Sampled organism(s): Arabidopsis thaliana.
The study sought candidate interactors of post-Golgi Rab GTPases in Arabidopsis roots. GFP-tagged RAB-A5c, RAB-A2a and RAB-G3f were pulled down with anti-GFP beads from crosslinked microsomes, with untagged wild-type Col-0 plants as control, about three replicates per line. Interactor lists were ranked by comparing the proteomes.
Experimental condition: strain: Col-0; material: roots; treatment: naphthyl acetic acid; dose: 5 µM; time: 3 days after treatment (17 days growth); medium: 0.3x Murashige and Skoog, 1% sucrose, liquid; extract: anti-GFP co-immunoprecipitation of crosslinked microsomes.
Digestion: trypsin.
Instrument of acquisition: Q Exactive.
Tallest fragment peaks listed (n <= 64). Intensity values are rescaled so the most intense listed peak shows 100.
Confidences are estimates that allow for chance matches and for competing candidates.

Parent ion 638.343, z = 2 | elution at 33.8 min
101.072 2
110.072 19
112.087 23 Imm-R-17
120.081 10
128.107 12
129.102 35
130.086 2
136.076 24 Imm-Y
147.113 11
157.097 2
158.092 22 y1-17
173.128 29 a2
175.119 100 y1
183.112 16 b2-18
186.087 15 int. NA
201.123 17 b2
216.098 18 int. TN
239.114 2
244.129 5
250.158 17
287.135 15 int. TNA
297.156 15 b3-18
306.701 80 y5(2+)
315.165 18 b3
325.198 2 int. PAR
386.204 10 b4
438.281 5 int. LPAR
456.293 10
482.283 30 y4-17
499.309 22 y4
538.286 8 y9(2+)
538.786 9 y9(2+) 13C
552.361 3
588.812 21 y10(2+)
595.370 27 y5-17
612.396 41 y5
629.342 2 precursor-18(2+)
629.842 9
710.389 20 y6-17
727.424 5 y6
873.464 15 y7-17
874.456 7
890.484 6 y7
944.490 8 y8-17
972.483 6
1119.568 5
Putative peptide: VTNAYDLPARR
Posterior probability: 0.99
Elemental formula: C55H90N18O17
Matched intensity: 80%
Backbone bonds with an ion: 8 of 10
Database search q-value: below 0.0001
Precursor neutral mass: 1274.671 Da